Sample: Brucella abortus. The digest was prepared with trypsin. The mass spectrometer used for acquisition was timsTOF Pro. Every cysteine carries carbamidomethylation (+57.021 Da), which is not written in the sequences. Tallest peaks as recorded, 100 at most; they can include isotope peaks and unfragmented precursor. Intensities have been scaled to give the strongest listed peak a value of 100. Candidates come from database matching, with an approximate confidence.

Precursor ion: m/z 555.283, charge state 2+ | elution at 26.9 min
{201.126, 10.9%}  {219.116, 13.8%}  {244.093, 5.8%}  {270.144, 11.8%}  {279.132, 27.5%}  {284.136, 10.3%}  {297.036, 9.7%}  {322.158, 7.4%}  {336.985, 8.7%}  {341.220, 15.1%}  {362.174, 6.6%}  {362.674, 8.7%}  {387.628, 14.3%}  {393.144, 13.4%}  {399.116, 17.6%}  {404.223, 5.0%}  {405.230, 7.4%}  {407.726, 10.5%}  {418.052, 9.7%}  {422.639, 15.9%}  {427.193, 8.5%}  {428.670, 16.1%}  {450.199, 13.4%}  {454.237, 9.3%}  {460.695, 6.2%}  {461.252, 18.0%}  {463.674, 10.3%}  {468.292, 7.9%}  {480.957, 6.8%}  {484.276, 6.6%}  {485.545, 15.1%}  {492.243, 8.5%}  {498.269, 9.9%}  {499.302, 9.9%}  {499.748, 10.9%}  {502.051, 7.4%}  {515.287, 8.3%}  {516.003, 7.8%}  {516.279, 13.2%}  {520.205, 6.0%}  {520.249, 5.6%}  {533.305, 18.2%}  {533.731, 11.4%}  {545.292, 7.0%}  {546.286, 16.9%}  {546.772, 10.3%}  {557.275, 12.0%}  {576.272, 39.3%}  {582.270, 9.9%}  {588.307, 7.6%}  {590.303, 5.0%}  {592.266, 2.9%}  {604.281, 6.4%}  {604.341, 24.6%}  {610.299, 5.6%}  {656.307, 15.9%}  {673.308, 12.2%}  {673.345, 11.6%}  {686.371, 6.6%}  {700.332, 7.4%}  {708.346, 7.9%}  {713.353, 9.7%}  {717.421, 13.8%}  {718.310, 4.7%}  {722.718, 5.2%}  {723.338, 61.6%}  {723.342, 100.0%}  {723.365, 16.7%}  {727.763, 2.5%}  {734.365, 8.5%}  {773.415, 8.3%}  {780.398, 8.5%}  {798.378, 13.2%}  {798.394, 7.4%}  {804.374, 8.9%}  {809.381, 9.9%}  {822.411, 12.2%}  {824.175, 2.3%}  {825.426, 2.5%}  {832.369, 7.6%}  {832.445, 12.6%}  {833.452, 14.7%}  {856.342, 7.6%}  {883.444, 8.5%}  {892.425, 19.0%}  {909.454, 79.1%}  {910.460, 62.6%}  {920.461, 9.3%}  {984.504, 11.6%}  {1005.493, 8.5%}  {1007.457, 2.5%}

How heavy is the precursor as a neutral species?
The expression (m/z − 1.00728) × 2 evaluates to 1108.551 Da.

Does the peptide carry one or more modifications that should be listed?
No, none.

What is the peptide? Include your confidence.
SLSVFDGQTR
Assignment confidence: very strong
Other possibilities: none

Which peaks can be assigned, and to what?
723.34 -> y6+; 909.45 -> y8+; 910.46 -> y8+ iso1; 576.27 -> y5+; 892.43 -> y8-NH3+; 461.25 -> y4+; 546.29 -> parent-H2O++; 516.28 -> b5-H2O+; 822.41 -> y7+; 270.14 -> b3-H2O+; 201.13 -> b2+; 546.77 -> parent-NH3++; 1005.49 -> y9-NH3+; 362.17 -> y6++; 404.22 -> y3+
Probable second peptide in the scan: NYDLAGTTVR (2+), giving 393.14 -> b3+; 533.31 -> y5+; 604.34 -> y6+; 717.42 -> y7+